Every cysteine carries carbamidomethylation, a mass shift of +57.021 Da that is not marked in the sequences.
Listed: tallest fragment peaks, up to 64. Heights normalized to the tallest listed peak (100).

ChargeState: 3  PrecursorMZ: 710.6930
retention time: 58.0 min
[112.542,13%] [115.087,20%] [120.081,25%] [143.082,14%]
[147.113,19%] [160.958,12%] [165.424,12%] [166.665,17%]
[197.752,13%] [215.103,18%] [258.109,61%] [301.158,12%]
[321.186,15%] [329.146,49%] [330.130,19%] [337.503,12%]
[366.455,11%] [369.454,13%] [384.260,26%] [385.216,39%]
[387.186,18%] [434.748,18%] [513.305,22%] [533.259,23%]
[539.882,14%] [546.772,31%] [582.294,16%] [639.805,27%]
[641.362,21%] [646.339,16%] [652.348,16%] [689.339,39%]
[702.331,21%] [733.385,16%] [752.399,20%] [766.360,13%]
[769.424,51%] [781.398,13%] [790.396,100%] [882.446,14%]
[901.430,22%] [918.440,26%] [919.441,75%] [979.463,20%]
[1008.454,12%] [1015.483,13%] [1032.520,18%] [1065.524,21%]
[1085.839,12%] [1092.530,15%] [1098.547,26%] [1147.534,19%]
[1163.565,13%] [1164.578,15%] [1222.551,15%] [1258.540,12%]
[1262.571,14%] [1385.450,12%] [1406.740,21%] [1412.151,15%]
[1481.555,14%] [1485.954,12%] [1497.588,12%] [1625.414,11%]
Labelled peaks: 115.087 is a1 | 143.082 is b1 | 147.113 is y1 | 215.103 is internal VD | 258.109 is internal EQ | 321.186 is b5 2+ | 330.130 is internal VDD | 384.260 is b3 | 385.216 is b6 2+ | 387.186 is y3-NH3 | 434.748 is b7 2+ | 513.305 is b4 | 533.259 is y4 | 641.362 is b5 | 646.339 is y5 | 733.385 is y6 | 752.399 is b6-NH3 | 769.424 is b6 | 790.396 is y7 | 901.430 is y8-H2O | 919.441 is y8 | 1015.483 is y9-NH3 | 1032.520 is y9 | 1098.547 is b9 | 1147.534 is y10 | 1262.571 is y11
Peptide matches: {"[Carbamyl]-VKLEQQVDDLEGSLEQEK": "99%"}
Calculated monoisotopic mass: 2129.0488 Da | Explained intensity: 53% | Cleavages seen: 14 of 17

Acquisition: The sample analysed here came from Homo sapiens. The sample: clinical group: histologically normal; time: adult; material: esophagus; extract: basic reversed-phase peptide fractionation; method: basic reversed-phase fractionation, LTQ Orbitrap Velos; fraction: 11. The protein sample was treated with trypsin for digestion. Fragmentation method: HCD.